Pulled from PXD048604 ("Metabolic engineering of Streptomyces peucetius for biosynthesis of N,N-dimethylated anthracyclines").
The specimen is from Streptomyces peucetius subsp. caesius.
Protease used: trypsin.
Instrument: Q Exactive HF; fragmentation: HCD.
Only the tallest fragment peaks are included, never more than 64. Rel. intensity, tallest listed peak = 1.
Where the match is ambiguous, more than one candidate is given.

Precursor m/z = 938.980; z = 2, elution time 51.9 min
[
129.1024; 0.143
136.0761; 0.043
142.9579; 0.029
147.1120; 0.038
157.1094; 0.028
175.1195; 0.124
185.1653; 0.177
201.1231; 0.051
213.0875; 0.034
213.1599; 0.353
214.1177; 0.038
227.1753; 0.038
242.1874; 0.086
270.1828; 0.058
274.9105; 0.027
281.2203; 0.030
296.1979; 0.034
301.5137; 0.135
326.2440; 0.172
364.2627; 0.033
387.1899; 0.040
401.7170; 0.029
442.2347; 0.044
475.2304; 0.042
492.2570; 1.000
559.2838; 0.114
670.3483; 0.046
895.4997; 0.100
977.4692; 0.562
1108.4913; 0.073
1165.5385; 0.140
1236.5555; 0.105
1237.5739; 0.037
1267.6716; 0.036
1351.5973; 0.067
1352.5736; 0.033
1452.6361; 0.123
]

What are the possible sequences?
{"VLLVTDAGMPSVSDPGYR": "99%"}

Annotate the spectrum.
136.0761 -> imm(Y) | 157.1094 -> y1-H2O | 175.1195 -> y1 | 185.1653 -> a2 | 201.1231 -> internal VT | 213.0875 -> internal DP | 213.1599 -> b2 | 227.1753 -> internal LL | 326.2440 -> b3 | 387.1899 -> internal VTDA | 475.2304 -> y4-NH3 | 492.2570 -> y4 | 977.4692 -> y9 | 1165.5385 -> y11 | 1236.5555 -> y12 | 1351.5973 -> y13 | 1452.6361 -> y14

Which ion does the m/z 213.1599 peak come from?
That's b2 at m/z 213.1599, in other words the first 2 residues (VL), charge 1+.

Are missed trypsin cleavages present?
No missed sites.

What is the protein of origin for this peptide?
Ribosomal RNA small subunit methyltransferase I (rsmI, A0ABY6I9D1), residues 83 to 100.